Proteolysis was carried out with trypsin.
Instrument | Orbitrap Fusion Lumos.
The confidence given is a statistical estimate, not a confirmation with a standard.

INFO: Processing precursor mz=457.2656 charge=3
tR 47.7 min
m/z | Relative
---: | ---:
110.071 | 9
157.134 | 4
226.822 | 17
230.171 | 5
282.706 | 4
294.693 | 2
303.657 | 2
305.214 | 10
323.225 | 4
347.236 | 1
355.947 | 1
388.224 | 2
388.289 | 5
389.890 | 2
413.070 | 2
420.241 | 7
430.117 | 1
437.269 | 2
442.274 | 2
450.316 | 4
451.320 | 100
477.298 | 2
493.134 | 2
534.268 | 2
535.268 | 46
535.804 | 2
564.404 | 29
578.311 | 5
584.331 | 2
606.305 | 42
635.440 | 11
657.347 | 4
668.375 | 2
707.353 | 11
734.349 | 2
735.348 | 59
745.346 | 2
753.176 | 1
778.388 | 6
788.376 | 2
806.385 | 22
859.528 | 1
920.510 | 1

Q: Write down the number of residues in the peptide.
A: Length: 7 residues.

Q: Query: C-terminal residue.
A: K, lysine.

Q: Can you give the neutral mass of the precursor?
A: In daltons, 1368.775, from (m/z − 1.00728) × 3.

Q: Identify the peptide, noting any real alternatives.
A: (tmtpro)-DDAEALK(tmtpro) (confidence 0.99)

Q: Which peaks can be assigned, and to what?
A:
451.320  y1
735.348  b4
535.268  b2
606.305  b3
564.404  y2
806.385  b5
707.353  a4
635.440  y3
305.214  cleaved tag
420.241  b1
778.388  a5
578.311  a3
282.706  y2^2
788.376  b5-H2O

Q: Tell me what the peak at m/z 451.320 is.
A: mz=451.320; ion=y1; description=the last residue (K), charge 1+

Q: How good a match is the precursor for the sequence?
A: With a calculated m/z of 457.2655, the error comes to +0.3 ppm.

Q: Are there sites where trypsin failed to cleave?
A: There are none.